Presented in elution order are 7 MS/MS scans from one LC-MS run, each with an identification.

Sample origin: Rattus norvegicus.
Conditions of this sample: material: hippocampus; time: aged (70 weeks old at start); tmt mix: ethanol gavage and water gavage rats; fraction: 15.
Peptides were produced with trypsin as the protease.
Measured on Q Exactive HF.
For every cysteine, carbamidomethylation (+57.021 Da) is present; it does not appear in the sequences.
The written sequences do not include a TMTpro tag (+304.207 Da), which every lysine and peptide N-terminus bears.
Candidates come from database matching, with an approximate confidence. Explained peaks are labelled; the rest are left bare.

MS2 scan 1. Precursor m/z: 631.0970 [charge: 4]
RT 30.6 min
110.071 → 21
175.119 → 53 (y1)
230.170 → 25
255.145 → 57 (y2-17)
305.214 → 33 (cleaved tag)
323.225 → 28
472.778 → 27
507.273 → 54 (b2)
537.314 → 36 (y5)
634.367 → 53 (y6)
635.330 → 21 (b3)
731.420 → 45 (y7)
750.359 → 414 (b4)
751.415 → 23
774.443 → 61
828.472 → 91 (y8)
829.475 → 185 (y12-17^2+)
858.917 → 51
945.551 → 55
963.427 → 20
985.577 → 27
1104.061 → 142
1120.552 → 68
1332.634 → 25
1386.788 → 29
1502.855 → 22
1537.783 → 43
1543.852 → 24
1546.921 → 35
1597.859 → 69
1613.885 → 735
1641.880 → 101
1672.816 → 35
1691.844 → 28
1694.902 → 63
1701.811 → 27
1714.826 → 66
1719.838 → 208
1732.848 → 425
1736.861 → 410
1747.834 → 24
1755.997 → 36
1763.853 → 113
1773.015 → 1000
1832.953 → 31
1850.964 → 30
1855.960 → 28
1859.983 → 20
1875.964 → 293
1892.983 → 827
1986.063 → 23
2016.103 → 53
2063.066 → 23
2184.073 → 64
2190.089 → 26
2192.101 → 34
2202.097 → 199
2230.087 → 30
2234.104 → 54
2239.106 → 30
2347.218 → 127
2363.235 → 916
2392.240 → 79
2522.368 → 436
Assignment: SDQDPEKERPPPPPAPR (confidence 90%)

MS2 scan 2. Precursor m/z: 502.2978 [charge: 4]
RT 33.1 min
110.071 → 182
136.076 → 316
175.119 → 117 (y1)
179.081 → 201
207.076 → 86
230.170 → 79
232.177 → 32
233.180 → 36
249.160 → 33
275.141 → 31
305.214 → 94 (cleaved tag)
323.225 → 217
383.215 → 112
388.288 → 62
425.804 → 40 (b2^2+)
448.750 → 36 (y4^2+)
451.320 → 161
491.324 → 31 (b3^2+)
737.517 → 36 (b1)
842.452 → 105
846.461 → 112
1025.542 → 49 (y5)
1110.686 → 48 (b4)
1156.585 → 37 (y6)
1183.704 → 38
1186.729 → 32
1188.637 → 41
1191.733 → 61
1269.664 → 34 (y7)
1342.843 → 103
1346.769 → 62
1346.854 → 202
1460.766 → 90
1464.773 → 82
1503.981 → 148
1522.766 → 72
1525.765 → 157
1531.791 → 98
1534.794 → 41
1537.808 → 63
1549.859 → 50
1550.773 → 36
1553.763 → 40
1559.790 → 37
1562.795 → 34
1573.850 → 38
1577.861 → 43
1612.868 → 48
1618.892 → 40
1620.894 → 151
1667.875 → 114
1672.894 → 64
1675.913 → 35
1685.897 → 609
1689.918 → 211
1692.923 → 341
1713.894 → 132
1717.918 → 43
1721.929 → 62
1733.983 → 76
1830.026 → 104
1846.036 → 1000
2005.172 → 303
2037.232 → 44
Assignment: KLMEECKR (confidence 90%)

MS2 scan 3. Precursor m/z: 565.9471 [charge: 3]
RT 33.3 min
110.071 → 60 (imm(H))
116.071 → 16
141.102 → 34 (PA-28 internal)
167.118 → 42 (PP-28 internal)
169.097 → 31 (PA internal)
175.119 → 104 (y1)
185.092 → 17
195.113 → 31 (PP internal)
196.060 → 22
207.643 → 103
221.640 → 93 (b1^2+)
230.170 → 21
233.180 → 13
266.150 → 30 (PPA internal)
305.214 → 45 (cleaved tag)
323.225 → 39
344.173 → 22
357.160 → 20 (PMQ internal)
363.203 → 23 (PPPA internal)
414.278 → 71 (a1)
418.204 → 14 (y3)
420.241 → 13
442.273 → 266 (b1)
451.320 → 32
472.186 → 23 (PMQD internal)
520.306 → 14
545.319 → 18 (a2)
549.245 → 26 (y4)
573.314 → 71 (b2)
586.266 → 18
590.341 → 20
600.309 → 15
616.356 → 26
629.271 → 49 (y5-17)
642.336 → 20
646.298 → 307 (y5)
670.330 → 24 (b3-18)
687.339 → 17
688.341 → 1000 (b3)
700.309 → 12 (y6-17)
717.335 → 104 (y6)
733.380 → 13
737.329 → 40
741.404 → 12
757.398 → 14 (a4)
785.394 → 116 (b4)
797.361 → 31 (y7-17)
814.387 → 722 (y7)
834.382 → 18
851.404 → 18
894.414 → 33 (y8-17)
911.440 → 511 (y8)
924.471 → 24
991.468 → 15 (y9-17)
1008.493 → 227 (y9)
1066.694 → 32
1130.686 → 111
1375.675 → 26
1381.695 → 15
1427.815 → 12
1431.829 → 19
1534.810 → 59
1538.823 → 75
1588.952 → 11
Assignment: HMDPPPAPMQDR (confidence 99%)

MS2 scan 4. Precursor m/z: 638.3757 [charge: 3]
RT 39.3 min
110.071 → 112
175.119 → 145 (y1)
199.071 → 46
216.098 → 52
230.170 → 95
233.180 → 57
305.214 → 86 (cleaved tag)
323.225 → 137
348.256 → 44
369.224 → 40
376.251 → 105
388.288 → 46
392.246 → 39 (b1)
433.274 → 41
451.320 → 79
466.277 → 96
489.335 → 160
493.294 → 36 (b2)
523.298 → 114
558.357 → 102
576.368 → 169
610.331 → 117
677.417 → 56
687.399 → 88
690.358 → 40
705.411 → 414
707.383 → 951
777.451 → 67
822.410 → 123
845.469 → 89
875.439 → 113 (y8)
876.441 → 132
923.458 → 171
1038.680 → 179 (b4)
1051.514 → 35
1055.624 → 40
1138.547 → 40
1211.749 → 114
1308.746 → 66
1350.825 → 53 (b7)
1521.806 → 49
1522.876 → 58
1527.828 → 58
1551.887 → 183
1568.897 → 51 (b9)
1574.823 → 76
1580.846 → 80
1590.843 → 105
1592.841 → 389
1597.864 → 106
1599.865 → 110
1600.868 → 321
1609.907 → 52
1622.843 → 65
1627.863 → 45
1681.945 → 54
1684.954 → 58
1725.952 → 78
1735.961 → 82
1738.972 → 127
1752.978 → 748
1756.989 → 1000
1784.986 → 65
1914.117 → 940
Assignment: STIKPSQMSVAR (confidence 90%)

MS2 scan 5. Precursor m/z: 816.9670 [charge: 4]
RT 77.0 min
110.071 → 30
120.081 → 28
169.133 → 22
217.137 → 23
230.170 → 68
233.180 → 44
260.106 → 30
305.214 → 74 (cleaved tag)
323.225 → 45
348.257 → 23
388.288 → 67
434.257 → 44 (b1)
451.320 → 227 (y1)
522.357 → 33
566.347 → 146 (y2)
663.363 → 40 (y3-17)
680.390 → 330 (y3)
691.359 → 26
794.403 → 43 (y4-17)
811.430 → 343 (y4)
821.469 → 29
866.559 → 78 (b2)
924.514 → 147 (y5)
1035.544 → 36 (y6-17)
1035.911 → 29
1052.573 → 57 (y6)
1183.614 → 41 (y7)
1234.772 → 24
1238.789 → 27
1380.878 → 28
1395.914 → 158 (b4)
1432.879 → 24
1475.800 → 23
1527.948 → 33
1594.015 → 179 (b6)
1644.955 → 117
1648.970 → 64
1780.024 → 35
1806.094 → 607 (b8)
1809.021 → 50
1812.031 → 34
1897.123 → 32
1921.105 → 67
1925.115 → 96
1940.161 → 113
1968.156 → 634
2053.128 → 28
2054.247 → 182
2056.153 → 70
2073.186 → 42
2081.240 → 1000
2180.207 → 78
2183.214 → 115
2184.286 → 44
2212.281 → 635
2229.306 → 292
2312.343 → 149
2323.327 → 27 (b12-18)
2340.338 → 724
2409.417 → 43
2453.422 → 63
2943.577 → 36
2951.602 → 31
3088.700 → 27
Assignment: EKPKPTPDYLMQLMNDK (confidence 99%)

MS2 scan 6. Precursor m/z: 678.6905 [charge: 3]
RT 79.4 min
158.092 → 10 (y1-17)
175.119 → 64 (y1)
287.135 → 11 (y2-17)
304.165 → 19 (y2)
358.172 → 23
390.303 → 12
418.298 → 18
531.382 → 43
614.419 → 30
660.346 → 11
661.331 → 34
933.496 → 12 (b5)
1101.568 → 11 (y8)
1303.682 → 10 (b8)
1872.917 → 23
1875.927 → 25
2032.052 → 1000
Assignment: RELDDLEQWIQER (confidence 90%)

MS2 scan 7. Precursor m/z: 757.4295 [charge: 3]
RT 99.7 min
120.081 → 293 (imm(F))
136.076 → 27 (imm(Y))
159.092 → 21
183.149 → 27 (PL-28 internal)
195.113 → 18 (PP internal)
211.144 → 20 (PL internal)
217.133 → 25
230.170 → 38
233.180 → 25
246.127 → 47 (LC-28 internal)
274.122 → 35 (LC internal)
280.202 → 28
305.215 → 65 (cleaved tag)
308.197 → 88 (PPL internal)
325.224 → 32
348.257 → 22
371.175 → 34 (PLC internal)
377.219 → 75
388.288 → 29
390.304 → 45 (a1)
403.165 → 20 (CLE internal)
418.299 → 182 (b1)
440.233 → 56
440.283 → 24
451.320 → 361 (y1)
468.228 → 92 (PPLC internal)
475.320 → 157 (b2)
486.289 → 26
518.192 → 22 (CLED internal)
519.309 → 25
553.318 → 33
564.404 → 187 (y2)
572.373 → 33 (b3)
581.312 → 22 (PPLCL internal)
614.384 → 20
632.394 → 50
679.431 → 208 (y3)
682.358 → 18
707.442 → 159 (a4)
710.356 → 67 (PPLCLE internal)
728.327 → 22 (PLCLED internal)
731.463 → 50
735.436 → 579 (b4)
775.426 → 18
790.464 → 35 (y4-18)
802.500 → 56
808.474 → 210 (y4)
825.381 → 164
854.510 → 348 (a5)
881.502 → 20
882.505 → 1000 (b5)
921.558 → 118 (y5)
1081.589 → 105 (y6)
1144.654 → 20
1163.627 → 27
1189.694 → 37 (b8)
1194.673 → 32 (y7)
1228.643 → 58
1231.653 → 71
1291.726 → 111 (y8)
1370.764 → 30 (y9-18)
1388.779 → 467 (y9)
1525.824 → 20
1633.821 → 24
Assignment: IGPYFPPLCLEDLK (confidence 99%)